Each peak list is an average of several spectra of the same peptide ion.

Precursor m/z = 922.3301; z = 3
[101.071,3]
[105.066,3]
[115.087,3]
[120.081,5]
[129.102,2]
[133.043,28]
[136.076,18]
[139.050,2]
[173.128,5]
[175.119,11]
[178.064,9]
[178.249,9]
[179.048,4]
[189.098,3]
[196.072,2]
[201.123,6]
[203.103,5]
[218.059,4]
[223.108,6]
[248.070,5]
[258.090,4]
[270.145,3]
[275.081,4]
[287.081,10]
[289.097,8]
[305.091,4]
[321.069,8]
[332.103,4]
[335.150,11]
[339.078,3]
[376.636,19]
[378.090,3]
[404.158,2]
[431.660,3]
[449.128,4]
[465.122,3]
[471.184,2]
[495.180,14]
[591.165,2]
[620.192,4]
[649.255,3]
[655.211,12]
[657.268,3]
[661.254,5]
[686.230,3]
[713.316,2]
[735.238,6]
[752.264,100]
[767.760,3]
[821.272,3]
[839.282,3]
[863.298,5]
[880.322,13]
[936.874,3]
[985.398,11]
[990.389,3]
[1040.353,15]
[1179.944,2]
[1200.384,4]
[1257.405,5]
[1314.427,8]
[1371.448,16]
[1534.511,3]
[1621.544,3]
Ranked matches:
1) GSC[Carbamidomethyl]C[Carbamidomethyl]GSTFSSLSYGGGC[Carbamidomethyl]C[Carbamidomethyl]QPC[Carbamidomethyl]C[Carbamidomethyl]C[Carbamidomethyl]R	99%
Matched intensity: 78%
Fragment ions:
[101.071,3] "imm(Q)"
[105.066,3] "unknown"
[115.087,3] "unknown"
[120.081,5] "imm(F)"
[129.102,2] "unknown"
[133.043,28] "imm(C(cam))"
[136.076,18] "imm(Y)"
[139.050,2] "unknown"
[173.128,5] "int. SL-CO"
[175.119,11] "y1"
[178.064,9] "unknown"
[178.249,9] "unknown"
[179.048,4] "unknown"
[189.098,3] "unknown"
[196.072,2] "unknown"
[201.123,6] "int. SL"
[203.103,5] "unknown"
[218.059,4] "int. C[Carbamidomethyl]G"
[223.108,6] "unknown"
[248.070,5] "int. SC[Carbamidomethyl]"
[258.090,4] "int. PC[Carbamidomethyl]"
[270.145,3] "unknown"
[275.081,4] "int. GGC[Carbamidomethyl]"
[287.081,10] "b3-H2O"
[289.097,8] "int. C[Carbamidomethyl]Q"
[305.091,4] "b3"
[321.069,8] "int. C[Carbamidomethyl]C[Carbamidomethyl]"
[332.103,4] "int. GGGC[Carbamidomethyl]"
[335.150,11] "y2"
[339.078,3] "unknown"
[376.636,19] "y5²⁺"
[378.090,3] "int. C[Carbamidomethyl]C[Carbamidomethyl]G"
[404.158,2] "unknown"
[431.660,3] "unknown"
[449.128,4] "int. C[Carbamidomethyl]C[Carbamidomethyl]Q"
[465.122,3] "b4"
[471.184,2] "unknown"
[495.180,14] "y3"
[591.165,2] "b6-H2O"
[620.192,4] "unknown"
[649.255,3] "unknown"
[655.211,12] "y4"
[657.268,3] "unknown"
[661.254,5] "unknown"
[686.230,3] "y11²⁺"
[713.316,2] "unknown"
[735.238,6] "y5-NH3"
[752.264,100] "y5"
[767.760,3] "y12²⁺"
[821.272,3] "unknown"
[839.282,3] "b8-H2O"
[863.298,5] "y6-NH3"
[880.322,13] "y6"
[936.874,3] "unknown"
[985.398,11] "unknown"
[990.389,3] "unknown"
[1040.353,15] "y7"
[1179.944,2] "unknown"
[1200.384,4] "y8"
[1257.405,5] "y9"
[1314.427,8] "y10"
[1371.448,16] "y11"
[1534.511,3] "y12"
[1621.544,3] "y13"

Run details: The sample was taken from Homo sapiens. Fragmentation was done with HCD.